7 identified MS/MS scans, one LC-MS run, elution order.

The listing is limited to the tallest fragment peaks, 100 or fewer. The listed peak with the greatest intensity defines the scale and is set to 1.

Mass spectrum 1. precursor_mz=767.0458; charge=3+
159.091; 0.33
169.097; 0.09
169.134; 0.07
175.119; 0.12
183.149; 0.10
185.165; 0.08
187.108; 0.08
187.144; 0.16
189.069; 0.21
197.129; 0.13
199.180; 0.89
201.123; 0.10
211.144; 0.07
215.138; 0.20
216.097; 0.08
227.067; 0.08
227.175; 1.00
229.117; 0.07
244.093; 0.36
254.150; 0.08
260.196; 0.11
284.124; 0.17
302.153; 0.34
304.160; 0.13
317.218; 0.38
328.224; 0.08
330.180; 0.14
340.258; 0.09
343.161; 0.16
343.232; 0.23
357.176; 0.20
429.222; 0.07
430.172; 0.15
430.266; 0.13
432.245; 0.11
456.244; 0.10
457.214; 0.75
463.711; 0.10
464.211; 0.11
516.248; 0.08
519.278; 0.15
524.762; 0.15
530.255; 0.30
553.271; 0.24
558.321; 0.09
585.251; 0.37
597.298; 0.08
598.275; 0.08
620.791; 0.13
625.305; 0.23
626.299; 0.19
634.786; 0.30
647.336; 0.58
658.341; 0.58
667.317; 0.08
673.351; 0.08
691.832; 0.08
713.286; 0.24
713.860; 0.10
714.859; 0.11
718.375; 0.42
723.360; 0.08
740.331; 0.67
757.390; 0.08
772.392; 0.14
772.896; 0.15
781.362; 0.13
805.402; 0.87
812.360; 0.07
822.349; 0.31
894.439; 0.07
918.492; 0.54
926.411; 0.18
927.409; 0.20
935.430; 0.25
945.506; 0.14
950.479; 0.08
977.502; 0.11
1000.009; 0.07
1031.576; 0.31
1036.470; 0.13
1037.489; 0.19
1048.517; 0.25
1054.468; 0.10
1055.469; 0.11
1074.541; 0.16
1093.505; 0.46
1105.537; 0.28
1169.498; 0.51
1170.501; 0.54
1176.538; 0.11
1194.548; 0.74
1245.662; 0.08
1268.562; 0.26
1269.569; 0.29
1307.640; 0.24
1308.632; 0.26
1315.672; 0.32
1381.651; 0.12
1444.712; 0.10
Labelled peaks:
- imm. W, 159.091
- internal SAG, 216.097
- y2+, 260.196
- internal PAD, 284.124
- y3+, 317.218
- internal QDV, 343.161
- a4+, 429.222
- internal DWQ, 430.172
- y4+, 432.245
- internal QDVI, 456.244
- b4+, 457.214
- b8++, 463.711
- b8++ iso1, 464.211
- y5+, 519.278
- b10++, 585.251
- b6+, 625.305
- b11++, 634.786
- y7+, 647.336
- internal PADWQD, 713.286
- y8+, 718.375
- b7+, 740.331
- y9+, 805.402
- y10+, 918.492
- b8+, 926.411
- b8+ iso1, 927.409
- y11+, 1031.576
- b9+, 1054.468
- b9+ iso1, 1055.469
- b10+, 1169.498
- b10+ iso1, 1170.501
- y13+, 1245.662
- b11+, 1268.562
- b11+ iso1, 1269.569
- b12+, 1381.651
Putative peptide: RDGQPADWQDVILSAGASDGIK
Match probability: 99%
Lower-ranked matches: none close
Likely co-fragmented peptide: MGIVDQLVEPLGPGLNHPEER, charge 3, m/z 767.40; its peaks: y1+ 175.119, b2+ 189.069, b3+ 302.153, y2+ 304.160, b5+ 516.248, y4+ 530.255, y5+ 667.317, b7+ 757.390, y6+ 781.362, y7+ 894.439, y9+ 1048.517, y10+ 1105.537, y12+ 1315.672, y13+ 1444.712

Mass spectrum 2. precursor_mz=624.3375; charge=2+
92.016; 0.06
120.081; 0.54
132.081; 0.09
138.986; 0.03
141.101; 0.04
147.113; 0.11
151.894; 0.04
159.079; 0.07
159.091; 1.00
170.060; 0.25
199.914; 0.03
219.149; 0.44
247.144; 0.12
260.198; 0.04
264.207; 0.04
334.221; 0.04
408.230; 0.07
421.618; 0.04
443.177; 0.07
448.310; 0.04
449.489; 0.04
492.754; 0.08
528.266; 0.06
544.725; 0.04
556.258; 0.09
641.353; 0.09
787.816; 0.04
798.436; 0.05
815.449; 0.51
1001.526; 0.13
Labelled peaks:
- imm. F, 120.081
- y1+, 147.113
- imm. W, 159.091
- a2+, 219.149
- b2+, 247.144
- y2+, 260.198
- y7++, 408.230
- internal PSEE, 443.177
- y8-NH3++, 492.754
- internal PSEEL, 556.258
- y7-NH3+, 798.436
- y7+, 815.449
- y8+, 1001.526
Putative peptide: FVWPSEELLK
Match probability: 90%
Lower-ranked matches: none close

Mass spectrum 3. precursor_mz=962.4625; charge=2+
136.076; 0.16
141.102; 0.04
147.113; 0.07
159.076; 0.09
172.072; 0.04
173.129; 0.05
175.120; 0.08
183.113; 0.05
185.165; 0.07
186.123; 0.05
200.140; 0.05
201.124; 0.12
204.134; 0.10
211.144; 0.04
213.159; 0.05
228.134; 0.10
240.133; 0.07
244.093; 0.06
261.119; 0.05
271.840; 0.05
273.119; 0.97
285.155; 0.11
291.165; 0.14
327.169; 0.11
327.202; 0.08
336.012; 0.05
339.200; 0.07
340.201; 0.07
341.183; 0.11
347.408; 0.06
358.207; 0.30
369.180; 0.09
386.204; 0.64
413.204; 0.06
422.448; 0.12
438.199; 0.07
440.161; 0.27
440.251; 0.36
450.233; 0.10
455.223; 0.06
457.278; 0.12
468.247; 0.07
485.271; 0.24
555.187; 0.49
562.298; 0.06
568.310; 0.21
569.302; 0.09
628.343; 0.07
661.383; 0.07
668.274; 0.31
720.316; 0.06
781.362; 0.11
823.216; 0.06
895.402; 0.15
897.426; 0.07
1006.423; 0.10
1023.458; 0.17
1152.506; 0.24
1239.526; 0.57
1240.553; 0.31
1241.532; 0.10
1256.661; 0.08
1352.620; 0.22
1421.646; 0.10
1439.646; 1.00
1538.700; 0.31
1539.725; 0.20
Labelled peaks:
- y1+, 147.113
- b2+, 159.076
- internal GN, 172.072
- internal SL-CO, 173.129
- internal SL-H2O, 183.113
- internal LV-CO, 185.165
- y2-H2O+, 186.123
- internal NL-CO, 200.140
- internal SL, 201.124
- y2+, 204.134
- internal LV, 213.159
- internal NL, 228.134
- b3+, 273.119
- internal GNL, 285.155
- y3+, 291.165
- internal NLV, 327.202
- a4+, 358.207
- b4-NH3+, 369.180
- b4+, 386.204
- y4+, 440.161
- a5+, 457.278
- b5-NH3+, 468.247
- b5+, 485.271
- y5+, 555.187
- y6+, 668.274
- y7+, 781.362
- y8+, 895.402
- y9-NH3+, 1006.423
- y9+, 1023.458
- y10+, 1152.506
- y11+, 1239.526
- b12+, 1256.661
- y12+, 1352.620
- y13-H2O+, 1421.646
- y13+, 1439.646
- y14+, 1538.700
Putative peptide: TGNLVSLSEQNLIDC(mmts)SGK
Match probability: 99%
Lower-ranked matches: none close

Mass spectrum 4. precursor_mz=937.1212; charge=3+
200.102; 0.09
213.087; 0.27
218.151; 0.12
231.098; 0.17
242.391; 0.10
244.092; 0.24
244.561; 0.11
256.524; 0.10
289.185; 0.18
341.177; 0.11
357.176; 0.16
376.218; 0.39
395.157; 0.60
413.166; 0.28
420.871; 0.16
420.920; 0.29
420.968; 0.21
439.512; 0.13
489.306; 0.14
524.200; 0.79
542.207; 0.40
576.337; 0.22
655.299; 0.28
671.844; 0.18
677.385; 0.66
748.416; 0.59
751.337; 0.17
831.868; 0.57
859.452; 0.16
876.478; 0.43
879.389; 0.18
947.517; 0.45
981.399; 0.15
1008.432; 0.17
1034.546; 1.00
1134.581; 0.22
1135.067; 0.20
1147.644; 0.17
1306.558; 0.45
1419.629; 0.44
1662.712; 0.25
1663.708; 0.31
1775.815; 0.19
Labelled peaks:
- internal AQ, 200.102
- internal ET-H2O, 213.087
- y2+, 218.151
- internal ET, 231.098
- internal NE, 244.092
- y3+, 289.185
- internal LNE, 357.176
- y4+, 376.218
- b4-H2O+, 395.157
- b4+, 413.166
- y5+, 489.306
- b5-H2O+, 524.200
- b5+, 542.207
- y6+, 576.337
- b6+, 655.299
- y7+, 677.385
- y8+, 748.416
- b15++, 831.868
- y9-NH3+, 859.452
- y9+, 876.478
- b16-H2O++, 879.389
- y10+, 947.517
- y11+, 1034.546
- y22++, 1134.581
- y12+, 1147.644
- b12+, 1306.558
- b13+, 1419.629
- b15+, 1662.712
- b15+ iso1, 1663.708
- b16+, 1775.815
Putative peptide: (pyro)-QAETELADAHEQLNELSAQATSISAAK
Match probability: 99%
Lower-ranked matches: none close

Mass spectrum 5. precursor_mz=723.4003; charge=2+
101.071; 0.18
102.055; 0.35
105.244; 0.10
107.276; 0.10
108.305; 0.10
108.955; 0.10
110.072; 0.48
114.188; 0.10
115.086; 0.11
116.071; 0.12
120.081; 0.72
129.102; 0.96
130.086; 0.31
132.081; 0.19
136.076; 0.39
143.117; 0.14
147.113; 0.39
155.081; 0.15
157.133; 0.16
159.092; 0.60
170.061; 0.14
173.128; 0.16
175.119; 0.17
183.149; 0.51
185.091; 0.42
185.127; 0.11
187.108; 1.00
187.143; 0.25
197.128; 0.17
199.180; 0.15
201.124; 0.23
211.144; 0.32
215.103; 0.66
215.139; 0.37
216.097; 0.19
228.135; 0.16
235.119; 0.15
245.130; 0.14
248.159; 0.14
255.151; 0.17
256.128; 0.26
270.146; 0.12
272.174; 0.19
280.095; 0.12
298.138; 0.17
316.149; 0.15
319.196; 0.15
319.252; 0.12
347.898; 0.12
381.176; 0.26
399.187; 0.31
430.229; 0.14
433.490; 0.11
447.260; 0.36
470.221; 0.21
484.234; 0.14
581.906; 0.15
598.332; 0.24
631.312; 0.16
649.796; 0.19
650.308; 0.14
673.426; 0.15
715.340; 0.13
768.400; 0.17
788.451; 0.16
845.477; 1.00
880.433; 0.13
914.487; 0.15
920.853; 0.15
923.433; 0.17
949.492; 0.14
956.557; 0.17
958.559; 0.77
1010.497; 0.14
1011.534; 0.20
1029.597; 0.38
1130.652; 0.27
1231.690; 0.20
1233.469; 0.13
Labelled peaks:
- imm. Q, 101.071
- y1-H2O+, 129.102
- y1-NH3+, 130.086
- y1+, 147.113
- a2+, 187.108
- b2+, 215.103
- y2+, 248.159
- b3-H2O+, 298.138
- b3+, 316.149
- y3+, 319.196
- b4-H2O+, 399.187
- y4-NH3+, 430.229
- y4+, 447.260
- b5-H2O+, 470.221
- y6+, 673.426
- y7+, 788.451
- y8+, 845.477
- y9+, 958.559
- y10+, 1029.597
- y11+, 1130.652
- y12+, 1231.690
Putative peptide: DVTTALGDLIQATK
Match probability: 99%
Lower-ranked matches: none close

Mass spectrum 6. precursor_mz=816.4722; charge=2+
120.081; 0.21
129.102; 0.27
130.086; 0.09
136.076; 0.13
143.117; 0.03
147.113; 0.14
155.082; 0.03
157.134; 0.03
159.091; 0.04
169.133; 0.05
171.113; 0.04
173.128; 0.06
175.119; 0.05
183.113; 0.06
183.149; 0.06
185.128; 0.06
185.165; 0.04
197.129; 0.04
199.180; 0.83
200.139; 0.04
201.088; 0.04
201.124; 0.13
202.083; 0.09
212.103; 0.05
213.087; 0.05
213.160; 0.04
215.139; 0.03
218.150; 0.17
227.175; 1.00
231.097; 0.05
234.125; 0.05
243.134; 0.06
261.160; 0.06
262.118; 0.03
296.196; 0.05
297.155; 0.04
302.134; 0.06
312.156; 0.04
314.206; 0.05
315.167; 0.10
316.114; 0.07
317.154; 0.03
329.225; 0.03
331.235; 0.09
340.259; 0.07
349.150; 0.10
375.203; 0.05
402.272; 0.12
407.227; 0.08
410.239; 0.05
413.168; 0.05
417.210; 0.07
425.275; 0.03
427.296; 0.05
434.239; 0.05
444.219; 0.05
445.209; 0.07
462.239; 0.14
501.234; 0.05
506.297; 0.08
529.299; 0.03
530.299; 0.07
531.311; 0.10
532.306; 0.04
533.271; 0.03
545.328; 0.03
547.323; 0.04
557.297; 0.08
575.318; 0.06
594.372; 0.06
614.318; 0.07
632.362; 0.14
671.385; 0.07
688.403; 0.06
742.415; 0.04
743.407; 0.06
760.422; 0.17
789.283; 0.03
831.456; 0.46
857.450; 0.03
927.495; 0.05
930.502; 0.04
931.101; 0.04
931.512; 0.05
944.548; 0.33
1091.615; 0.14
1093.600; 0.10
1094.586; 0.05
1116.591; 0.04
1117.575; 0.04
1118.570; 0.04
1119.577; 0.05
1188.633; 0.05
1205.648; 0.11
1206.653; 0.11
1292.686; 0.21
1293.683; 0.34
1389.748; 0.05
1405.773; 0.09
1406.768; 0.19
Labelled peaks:
- imm. F, 120.081
- y1-H2O+, 129.102
- y1-NH3+, 130.086
- y1+, 147.113
- internal LA-CO, 157.134
- internal LA, 185.128
- a2+, 199.180
- y2-H2O+, 200.139
- internal EA, 201.088
- y2-NH3+, 201.124
- internal SN, 202.083
- internal TE-H2O, 213.087
- y2+, 218.150
- b2+, 227.175
- internal TE, 231.097
- internal NF-CO, 234.125
- internal FL, 261.160
- internal NF, 262.118
- internal LSN-H2O, 297.155
- internal TEA, 302.134
- y3-NH3+, 314.206
- internal LSN, 315.167
- y3+, 331.235
- b3+, 340.259
- internal SNF, 349.150
- internal NFL, 375.203
- y4+, 402.272
- y8-H2O++, 407.227
- b4+, 427.296
- internal LSNF, 462.239
- y5+, 531.311
- y6+, 632.362
- b6+, 688.403
- y7-H2O+, 742.415
- y7+, 760.422
- y8+, 831.456
- y9+, 944.548
- y10+, 1091.615
- y11-NH3+, 1188.633
- y11+, 1205.648
- y11+ iso1, 1206.653
- y12+, 1292.686
- y13+, 1405.773
Putative peptide: ILLSNFLAQTEALAK
Match probability: 99%
Lower-ranked matches: none close

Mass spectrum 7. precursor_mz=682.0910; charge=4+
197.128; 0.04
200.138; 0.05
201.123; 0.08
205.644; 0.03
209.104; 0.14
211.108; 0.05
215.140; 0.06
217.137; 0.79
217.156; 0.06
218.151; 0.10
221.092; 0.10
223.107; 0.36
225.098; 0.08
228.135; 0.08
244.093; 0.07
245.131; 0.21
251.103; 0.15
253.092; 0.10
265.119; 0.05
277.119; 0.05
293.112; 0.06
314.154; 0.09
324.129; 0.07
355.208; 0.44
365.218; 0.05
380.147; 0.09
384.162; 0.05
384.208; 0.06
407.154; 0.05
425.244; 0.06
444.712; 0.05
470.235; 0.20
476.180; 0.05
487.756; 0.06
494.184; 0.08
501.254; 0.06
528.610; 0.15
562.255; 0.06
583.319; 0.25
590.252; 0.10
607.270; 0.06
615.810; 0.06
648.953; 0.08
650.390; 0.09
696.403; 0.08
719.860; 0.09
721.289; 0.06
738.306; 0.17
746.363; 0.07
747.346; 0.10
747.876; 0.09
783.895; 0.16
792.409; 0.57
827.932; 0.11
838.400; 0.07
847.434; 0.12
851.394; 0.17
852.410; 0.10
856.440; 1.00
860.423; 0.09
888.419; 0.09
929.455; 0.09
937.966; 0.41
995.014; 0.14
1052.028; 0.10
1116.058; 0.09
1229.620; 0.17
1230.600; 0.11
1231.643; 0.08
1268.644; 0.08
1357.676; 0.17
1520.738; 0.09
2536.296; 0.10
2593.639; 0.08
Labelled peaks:
- y2-H2O+, 200.138
- y2-NH3+, 201.123
- internal HA, 209.104
- a2+, 217.137
- y2+, 218.151
- internal YG, 221.092
- internal SY-CO, 223.107
- internal DH-CO, 225.098
- internal NL, 228.135
- internal EN, 244.093
- b2+, 245.131
- internal SY, 251.103
- internal DH, 253.092
- internal YE-CO, 265.119
- internal YE, 293.112
- b3-H2O+, 314.154
- internal DHA, 324.129
- y3+, 355.208
- internal SYE, 380.147
- internal YEN, 407.154
- y4+, 470.235
- internal SYEN, 494.184
- y13+++, 528.610
- y5+, 583.319
- y6+, 696.403
- b6-NH3+, 721.289
- b6+, 738.306
- y13-NH3++, 783.895
- y13++, 792.409
- y14++, 827.932
- y15-H2O++, 847.434
- b7+, 851.394
- y15++, 856.440
- y16-NH3++, 929.455
- y16++, 937.966
- y19++, 1116.058
Putative peptide: MLSYENLYGAPFRPC(mmts)QLLLDHAK
Match probability: 99%
Lower-ranked matches: none close

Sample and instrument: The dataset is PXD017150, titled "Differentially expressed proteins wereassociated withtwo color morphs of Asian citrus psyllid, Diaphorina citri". The sample comes from Diaphorina citri. The sample was digested using trypsin. The experiment used Q Exactive as its mass spectrometer.